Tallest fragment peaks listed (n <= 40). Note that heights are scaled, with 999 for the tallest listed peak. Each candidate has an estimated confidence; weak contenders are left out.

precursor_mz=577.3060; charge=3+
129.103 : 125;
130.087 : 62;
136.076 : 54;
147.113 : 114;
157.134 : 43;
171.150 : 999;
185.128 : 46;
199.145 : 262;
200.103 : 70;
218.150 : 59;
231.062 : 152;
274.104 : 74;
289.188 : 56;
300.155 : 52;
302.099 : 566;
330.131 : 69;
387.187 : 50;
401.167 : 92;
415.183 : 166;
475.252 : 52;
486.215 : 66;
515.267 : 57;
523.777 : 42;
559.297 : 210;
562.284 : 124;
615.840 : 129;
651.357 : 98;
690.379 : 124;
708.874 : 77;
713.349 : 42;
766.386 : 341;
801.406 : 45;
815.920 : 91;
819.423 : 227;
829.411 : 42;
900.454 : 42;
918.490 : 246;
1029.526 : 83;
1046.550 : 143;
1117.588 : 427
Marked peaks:
y1-H2O: 129.10
y1-NH3: 130.09
y1: 147.11
int AI-CO: 157.13
a2: 171.15
int AI: 185.13
b2: 199.15
int AQ: 200.10
y2: 218.15
int DD: 231.06
int SGE: 274.10
y3: 289.19
int DAI: 300.16
int DDA: 302.10
int VDD: 330.13
int VDDA: 401.17
int DDAI: 415.18
y5: 475.25
y10-NH3++: 515.27
y10++: 523.78
y11++: 559.30
y6: 562.28
y12++: 615.84
y13++: 651.36
y7: 690.38
y14++: 708.87
y15++: 766.39
y8-H2O: 801.41
y16++: 815.92
y8: 819.42
y9: 918.49
y10-NH3: 1029.53
y10: 1046.55
y11: 1117.59
Peptide candidates:
1) VVDDAIAQVEKSGEAAK, probability 0.99
Mods: none | Precursor error: +3.9 ppm | Bonds covered: 15 of 16 | Order not fixed by the main ion series: G13-E14

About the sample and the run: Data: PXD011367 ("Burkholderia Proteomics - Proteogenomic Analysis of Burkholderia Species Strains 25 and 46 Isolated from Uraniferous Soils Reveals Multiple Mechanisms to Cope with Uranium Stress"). The sample analysed here came from Burkholderia sp. H5.7(2011). Experimental condition: strain: SRS-46; genome: SAMN08567954; material: cells; treatment: untreated (no uranium); dose: 0 µM uranium; time: 1 day; medium: 4 M medium with 0.04% yeast extract. For digestion, trypsin was used. The instrument used was Q Exactive.